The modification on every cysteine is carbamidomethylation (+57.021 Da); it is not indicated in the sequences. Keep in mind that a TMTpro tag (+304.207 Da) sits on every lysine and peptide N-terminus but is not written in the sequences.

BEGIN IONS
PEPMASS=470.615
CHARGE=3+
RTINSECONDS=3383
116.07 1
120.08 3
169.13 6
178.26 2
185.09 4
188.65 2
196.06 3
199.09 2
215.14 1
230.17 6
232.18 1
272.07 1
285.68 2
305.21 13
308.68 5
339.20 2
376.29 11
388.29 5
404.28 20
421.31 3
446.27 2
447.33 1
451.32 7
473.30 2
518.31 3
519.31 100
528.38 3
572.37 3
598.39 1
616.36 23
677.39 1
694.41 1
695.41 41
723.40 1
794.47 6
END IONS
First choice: VDPVN(-17.03)FK
Match probability: 75%
Also possible: something unlisted (confidence 25%)
Observed mass: 1408.823 Da
What each peak is: immonium F 120.08 | whole tag 305.21 | a_1 376.29 | b_1 404.28 | y_5(2+) 446.27 | y_1 451.32 | b_2 519.31 | y_2 598.39 | b_3 616.36 | y_3-H2O 677.39 | y_3 695.41 | y_4 794.47

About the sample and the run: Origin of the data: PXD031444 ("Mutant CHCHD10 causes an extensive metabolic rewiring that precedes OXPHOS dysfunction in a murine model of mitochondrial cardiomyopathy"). Sample: Mus musculus. Digest: trypsin. Acquisition details: instrument Orbitrap Fusion Lumos, fragmentation HCD.